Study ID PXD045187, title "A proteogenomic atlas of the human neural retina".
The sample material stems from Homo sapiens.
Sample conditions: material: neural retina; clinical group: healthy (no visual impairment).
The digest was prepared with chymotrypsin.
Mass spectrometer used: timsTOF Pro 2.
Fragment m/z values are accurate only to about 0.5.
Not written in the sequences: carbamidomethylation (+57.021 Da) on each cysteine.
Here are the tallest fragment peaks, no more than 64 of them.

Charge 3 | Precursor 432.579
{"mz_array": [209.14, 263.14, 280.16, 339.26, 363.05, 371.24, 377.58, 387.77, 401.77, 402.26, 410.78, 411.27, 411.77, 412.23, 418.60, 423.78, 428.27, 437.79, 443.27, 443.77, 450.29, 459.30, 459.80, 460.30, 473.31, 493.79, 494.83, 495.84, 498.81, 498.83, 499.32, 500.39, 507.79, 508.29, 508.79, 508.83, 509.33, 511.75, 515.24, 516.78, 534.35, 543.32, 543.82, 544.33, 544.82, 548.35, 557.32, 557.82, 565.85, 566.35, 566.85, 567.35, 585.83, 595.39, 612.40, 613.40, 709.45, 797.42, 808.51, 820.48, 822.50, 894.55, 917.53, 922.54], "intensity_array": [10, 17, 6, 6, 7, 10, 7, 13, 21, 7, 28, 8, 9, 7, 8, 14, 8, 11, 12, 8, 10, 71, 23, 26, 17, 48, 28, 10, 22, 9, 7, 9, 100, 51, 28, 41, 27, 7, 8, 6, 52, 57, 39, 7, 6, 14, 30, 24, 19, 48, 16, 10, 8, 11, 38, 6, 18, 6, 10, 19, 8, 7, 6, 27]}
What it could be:
1. AHKLRVDPVNF [0.99]
Modified residues: none
Formula: C59H94N18O15
Calculated mass: 1294.7146 Da
Explained intensity: 18%
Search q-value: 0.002
Neutral mass: 1294.715 Da
Cleavage: one end was not made by the enzyme
Residues whose order the peaks leave open: A1-H2, K3-L4, R5-D7
Fragment matches: 280.16 -> y2, 423.78 -> y7++, 209.14 -> b2, 450.29 -> b4, 820.48 -> b7, 410.78 -> b7++, 917.53 -> b8, 459.30 -> b8++, 565.85 -> b10++, 263.14 -> y2-NH3, 401.77 -> b7-H2O++